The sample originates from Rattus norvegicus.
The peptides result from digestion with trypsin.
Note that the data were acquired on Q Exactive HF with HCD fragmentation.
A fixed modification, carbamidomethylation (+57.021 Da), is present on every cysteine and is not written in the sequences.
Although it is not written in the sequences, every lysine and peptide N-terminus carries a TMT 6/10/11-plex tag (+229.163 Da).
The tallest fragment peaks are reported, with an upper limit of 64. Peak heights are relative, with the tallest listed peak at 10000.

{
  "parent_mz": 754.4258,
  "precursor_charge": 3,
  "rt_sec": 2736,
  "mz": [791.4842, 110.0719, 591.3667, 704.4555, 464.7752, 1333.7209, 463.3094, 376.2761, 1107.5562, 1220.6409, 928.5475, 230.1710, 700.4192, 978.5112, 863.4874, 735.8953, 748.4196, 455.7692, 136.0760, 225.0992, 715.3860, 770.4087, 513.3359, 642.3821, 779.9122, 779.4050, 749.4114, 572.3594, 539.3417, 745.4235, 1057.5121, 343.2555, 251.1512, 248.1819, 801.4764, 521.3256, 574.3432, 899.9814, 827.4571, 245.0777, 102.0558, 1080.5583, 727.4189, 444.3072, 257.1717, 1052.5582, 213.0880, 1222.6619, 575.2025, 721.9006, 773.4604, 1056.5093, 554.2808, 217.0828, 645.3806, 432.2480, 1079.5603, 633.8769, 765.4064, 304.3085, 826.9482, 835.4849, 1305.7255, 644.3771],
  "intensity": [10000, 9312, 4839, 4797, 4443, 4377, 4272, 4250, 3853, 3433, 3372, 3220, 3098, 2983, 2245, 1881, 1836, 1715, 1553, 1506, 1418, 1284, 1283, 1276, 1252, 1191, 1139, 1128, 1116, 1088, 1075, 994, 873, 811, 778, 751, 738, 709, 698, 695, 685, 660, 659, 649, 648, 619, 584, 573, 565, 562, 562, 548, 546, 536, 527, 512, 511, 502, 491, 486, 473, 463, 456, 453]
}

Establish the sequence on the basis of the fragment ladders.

Charge 3+ and m/z 754.4258 put the neutral mass of the precursor at 2260.256 Da.

The y series is read from the C-terminus and starts from water plus a proton (19.018):
y1 376.2761: +357.2583 = K(+229.16)
y2 463.3094: +87.0333 = S
y3 591.3667: +128.0573 = Q
y4 704.4555: +113.0888 = L/I
y5 791.4842: +87.0287 = S
y6 928.5475: +137.0633 = H
From the final y ion to the whole peptide (MH+): 1332.72 = a gap, left open

b ladder from the N-terminus, baseline proton = 1.007:
b1 343.2555: +342.2482 = L/I with the terminal +229.16
b2 444.3072: +101.0517 = T
b3 572.3594: +128.0522 = Q
b4 700.4192: +128.0598 = Q
b5 863.4874: +163.0682 = Y
b6 978.5112: +115.0238 = possibly D
b7 1107.5562: +129.0450 = E
b8 1220.6409: +113.0847 = L/I
b9 1333.7209: +113.0800 = L/I

These singly charged ions give only part of the sequence: LTQQY<gap 115.0238>ELLHSLQSK. L stands for leucine or isoleucine, which have the same mass.

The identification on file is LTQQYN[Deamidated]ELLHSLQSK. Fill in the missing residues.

N[Deamidated] accounts for the 115.0238 gap (calc. 115.027).
Calculated mass 2260.247 Da; observed 2260.256 Da.

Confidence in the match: almost certain, 99%
Matched peaks: 102.0558 is imm(E) | 110.0719 is imm(H) | 136.0760 is imm(Y) | 217.0828 is internal-N[Deamidated]E-CO | 225.0992 is internal-HS | 230.1710 is whole tag | 245.0777 is internal-N[Deamidated]E | 251.1512 is internal-LH | 343.2555 is b1+ | 376.2761 is y1+ | 444.3072 is b2+ | 455.7692 is y6-H2O++ | 463.3094 is y2+ | 464.7752 is y6++ | 521.3256 is y7++ | 572.3594 is b3+ | 574.3432 is y3-NH3+ | 591.3667 is y3+ | 633.8769 is y9-NH3++ | 642.3821 is y9++ | 700.4192 is b4+ | 704.4555 is y4+ | 735.8953 is b10++ | 748.4196 is precursor-H2O+++ | 770.4087 is b11-H2O++ | 779.4050 is b11++ | 779.9122 is b11++ 13C | 791.4842 is y5+ | 826.9482 is b12-H2O++ | 827.4571 is b12-H2O++ 13C | 835.4849 is a5+ | 863.4874 is b5+ | 899.9814 is b13++ | 928.5475 is y6+ | 978.5112 is b6+ | 1079.5603 is a7+ | 1080.5583 is a7+ 13C | 1107.5562 is b7+ | 1220.6409 is b8+ | 1305.7255 is a9+ | 1333.7209 is b9+